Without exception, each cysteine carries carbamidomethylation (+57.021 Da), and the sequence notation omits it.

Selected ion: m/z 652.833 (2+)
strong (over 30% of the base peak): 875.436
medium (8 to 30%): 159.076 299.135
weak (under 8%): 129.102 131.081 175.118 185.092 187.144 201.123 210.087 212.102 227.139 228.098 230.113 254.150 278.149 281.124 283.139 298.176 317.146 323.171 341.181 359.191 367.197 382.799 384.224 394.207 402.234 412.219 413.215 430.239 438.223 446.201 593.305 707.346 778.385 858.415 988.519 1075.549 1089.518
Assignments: 175.118 y1 | 430.239 y4 | 593.305 y5 | 707.346 y6 | 778.385 y7 | 438.223 y8 2+ | 988.519 y9 | 1075.549 y10 | 159.076 b2 | 230.113 b3 | 317.146 b4 | 875.436 b9 | 413.215 y4-NH3 | 212.102 b3-H2O | 299.135 b4-H2O | 412.219 b5-H2O | 131.081 a2 | 201.123 int. SL | 283.139 int. PAN | 298.176 int. SLP | 446.201 int. PANY
Top hit: SAASLPANYPTGR
How sure: confident
Modified residues: none
Chemical formula: C56H89N17O19
Monoisotopic mass: 1303.6521 Da
Bond coverage: 9 of 12
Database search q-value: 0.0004
Protein: Candidate beta-1,3-glucanase Glycoside hydrolase family 16 (Fjoh_4177, A5FC91)
Protein positions: 645-657

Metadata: The specimen is from Flavobacterium johnsoniae UW101. Experimental condition: strain: UW101; extract: SDS-PAGE gel bands, trypsin digest. Enzyme: trypsin. Spectra from Orbitrap Fusion Lumos.